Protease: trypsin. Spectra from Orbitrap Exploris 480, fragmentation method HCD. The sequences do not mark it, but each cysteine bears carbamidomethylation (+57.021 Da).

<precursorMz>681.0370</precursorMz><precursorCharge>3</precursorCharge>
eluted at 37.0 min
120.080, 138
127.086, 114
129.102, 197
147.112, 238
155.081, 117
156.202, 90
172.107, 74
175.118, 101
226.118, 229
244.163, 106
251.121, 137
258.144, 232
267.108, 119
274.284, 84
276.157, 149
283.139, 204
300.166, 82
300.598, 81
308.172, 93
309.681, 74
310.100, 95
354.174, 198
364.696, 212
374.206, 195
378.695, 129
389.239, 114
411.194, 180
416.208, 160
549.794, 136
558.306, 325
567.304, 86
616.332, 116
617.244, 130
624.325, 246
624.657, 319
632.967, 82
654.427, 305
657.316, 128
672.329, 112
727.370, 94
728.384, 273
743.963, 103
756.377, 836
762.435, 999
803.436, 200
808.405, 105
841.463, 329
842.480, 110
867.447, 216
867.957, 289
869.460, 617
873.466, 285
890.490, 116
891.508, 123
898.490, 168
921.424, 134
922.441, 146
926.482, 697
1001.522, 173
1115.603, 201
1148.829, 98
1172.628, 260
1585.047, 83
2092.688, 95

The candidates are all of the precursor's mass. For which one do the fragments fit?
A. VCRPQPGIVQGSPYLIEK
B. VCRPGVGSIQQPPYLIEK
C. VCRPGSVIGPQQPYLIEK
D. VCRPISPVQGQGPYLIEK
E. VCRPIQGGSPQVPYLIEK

C: VCRPGSVIGPQQPYLIEK. A count of matched b and y ions gives 7 for A, 9 for B, 15 for C, 7 for D and 6 for E.

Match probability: 99%
Identified fragments: 127.09 = PG-CO internal, 129.10 = y1-H2O, 147.11 = y1, 155.08 = PG internal, 226.12 = PQ internal, 258.14 = y2-H2O, 276.16 = y2, 283.14 = GPQ internal, 354.17 = PQQ internal, 374.21 = PYL internal, 378.70 = b7++, 389.24 = y3, 411.19 = GPQQ internal, 416.21 = b3, 549.79 = y9-NH3++, 558.31 = y9++, 567.30 = b11-H2O++, 616.33 = PYLIE internal, 657.32 = b6, 727.37 = PQQPYL internal, 728.38 = a7, 756.38 = b7, 762.44 = y6, 841.46 = a8, 869.46 = b8, 873.47 = y7-NH3, 890.49 = y7, 891.51 = y16++, 898.49 = a9, 926.48 = b9, 1001.52 = y8-NH3, 1115.60 = y9, 1172.63 = y10